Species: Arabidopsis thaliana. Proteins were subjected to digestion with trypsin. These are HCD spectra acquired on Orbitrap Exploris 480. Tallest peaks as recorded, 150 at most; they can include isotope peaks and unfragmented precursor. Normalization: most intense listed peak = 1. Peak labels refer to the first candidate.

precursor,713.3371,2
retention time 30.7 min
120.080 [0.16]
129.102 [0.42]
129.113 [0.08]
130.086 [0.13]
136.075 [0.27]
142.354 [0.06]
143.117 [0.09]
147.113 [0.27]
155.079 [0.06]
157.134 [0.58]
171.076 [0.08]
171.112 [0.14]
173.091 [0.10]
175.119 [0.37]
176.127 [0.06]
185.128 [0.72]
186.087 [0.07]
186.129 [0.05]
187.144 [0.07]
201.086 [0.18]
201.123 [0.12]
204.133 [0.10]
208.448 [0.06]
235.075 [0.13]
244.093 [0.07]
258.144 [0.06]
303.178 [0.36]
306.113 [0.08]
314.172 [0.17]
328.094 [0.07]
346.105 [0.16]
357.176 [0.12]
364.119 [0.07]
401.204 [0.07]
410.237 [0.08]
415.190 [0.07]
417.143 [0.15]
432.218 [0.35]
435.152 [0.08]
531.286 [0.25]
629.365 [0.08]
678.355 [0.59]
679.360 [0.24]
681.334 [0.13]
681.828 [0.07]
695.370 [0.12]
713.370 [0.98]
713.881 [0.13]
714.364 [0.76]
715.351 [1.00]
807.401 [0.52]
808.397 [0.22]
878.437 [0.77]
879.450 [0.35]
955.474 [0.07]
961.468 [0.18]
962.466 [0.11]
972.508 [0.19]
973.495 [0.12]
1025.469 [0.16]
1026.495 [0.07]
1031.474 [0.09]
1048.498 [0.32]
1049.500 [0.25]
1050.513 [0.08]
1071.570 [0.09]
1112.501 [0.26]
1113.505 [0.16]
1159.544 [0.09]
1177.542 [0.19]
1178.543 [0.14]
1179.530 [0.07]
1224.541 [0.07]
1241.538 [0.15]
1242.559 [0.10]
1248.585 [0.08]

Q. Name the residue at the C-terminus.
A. The residue is arginine (R).

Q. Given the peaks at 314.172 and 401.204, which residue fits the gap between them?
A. Gap of 87.032 observed, consistent with residue mass 87.032 for serine (S).

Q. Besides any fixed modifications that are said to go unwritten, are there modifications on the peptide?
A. Yes. To report: oxidation on M5.

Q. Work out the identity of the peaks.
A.
175.119,y1 +R
303.178,y2 +Q
432.218,y3 +E
531.286,y4 +V
678.355,y5 +F
807.401,y6 +E
878.437,y7 +A
1025.469,y8 +M[Oxidation]
1112.501,y9 +S
1241.538,y10 +E
185.128,b2 +LA
314.172,b3 +E
401.204,b4 +S
415.190,y3-NH3
961.468,y8-CH4SO
1048.498,y9-CH4SO
1177.542,y10-CH4SO
1248.585,y11-CH4SO
157.134,a2
681.334,precursor-CH4SO^2+
173.091,internal AE-CO
201.086,internal AE
235.075,internal SM[Oxidation]
306.113,internal SM[Oxidation]A
346.105,internal ESM[Oxidation]-H2O
357.176,internal VEQ
364.119,internal ESM[Oxidation]
435.152,internal AESM[Oxidation]
120.080,F immonium
129.113,R immonium
186.129,b2 M+1
679.360,y5 M+1
962.466,y8-CH4SO M+1
1049.500,y9-CH4SO M+1
1113.505,y9 M+1
1178.543,y10-CH4SO M+1

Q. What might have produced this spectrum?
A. LAESM[Oxidation]AEFVEQR [99%]

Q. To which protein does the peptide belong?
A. Probable dolichyl-diphosphooligosaccharide--protein glycosyltransferase subunit 3B (OST3B, Q9SYB5), residues 165 to 176 (not unique: other genes encoding it, 2).

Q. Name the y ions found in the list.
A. y1, y2, y3, y4, y5, y6, y7, y8, y9 and y10.